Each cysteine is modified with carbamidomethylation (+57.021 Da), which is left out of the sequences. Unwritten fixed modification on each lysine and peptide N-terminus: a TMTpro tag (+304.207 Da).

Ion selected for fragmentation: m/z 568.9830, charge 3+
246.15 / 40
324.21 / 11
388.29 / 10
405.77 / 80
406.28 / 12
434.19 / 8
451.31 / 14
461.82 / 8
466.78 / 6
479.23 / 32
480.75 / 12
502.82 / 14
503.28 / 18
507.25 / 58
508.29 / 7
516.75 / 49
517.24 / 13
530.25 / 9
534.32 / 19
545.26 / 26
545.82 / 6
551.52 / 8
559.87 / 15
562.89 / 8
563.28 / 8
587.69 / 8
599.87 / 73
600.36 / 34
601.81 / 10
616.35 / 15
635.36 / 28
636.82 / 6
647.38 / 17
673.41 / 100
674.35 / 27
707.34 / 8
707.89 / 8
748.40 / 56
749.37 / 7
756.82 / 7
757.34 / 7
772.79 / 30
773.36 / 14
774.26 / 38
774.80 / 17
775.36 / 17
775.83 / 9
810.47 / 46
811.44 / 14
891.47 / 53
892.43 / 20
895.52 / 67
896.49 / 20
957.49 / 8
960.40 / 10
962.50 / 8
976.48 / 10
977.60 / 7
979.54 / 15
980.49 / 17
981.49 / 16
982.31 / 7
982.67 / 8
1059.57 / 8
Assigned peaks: 503.28 is y4; 616.35 is y5; 673.41 is y6; 810.47 is y7; 405.77 is y7++; 957.49 is y8; 599.87 is y11++; 507.25 is b2; 635.36 is b4; 748.40 is b5; 895.52 is b6; 516.75 is b7++; 545.26 is b8++; 601.81 is b9++; 707.34 is b11-H2O++; 756.82 is b12-H2O++; 479.23 is y8++ or a2; 563.28 is precursor-H2O+++; 508.29 is b2 isotope; 674.35 is y6 isotope; 749.37 is b5 isotope; 811.44 is y7 isotope; 896.49 is b6 isotope
Putative IDs:
1. SDAGLFHGIQTVR - high
Theoretical neutral mass: 1703.9280 Da; Intensity explained: 56%; Bonds covered: 7 of 12; Neutral mass: 1703.927 Da; Cleavage: one end was not made by the enzyme; Residues the ladder does not order: S1-D2, A3-G4, Q10-R13

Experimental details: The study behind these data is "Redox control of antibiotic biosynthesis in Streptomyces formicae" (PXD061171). Sample species: Streptomyces formicae. Sample conditions: material: whole-cell biomass; medium: SFM agar; time: 5 days growth. The digestion used trypsin. Data were collected with CID fragmentation on Orbitrap Eclipse. Expect fragment mass errors of up to 0.5 m/z.